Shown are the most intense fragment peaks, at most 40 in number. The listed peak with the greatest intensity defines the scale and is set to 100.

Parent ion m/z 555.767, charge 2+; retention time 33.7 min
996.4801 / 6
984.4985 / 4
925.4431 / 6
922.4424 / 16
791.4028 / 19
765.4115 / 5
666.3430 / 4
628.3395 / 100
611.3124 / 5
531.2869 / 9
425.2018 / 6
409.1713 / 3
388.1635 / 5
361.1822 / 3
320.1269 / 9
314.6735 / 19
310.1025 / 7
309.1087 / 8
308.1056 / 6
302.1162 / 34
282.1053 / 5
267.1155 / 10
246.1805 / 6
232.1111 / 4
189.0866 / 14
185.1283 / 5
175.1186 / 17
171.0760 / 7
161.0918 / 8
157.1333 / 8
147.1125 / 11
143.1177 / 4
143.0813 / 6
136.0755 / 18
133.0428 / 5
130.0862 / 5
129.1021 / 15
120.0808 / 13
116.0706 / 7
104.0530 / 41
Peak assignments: 175.1186 -> y1+ +R, 361.1822 -> y3+ +AD, 531.2869 -> y5+ +GI, 628.3395 -> y6+ +P, 314.6735 -> y6++, 791.4028 -> y7+ +Y, 922.4424 -> y8+ +M, 189.0866 -> b2+ +ST, 320.1269 -> b3+ +M, 611.3124 -> y6-NH3+, 171.0760 -> b2-H2O+, 302.1162 -> b3-H2O+, 161.0918 -> a2+, 157.1333 -> int. IA-CO, 185.1283 -> int. IA, 104.0530 -> M immonium, 136.0755 -> Y immonium
Plausible peptides:
1. STMYPGIADR - 99%
Molecular formula: C47H75N13O16S
Explained intensity: 69%
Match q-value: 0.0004
Neutral mass: 1109.519 Da
Cleavage: one end was not made by the enzyme
Stretches of unproven order: S1-T2, G6-I7, A8-D9

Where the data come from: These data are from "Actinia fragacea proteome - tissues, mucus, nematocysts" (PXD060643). Source organism: Actinia fragacea. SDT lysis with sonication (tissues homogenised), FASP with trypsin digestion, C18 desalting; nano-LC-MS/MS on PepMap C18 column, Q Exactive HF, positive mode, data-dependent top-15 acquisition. Conditions of this sample: material: nematocysts; extract: SDT buffer protein extract, trypsin digest. Digested with trypsin. Instrument of acquisition: Q Exactive HF.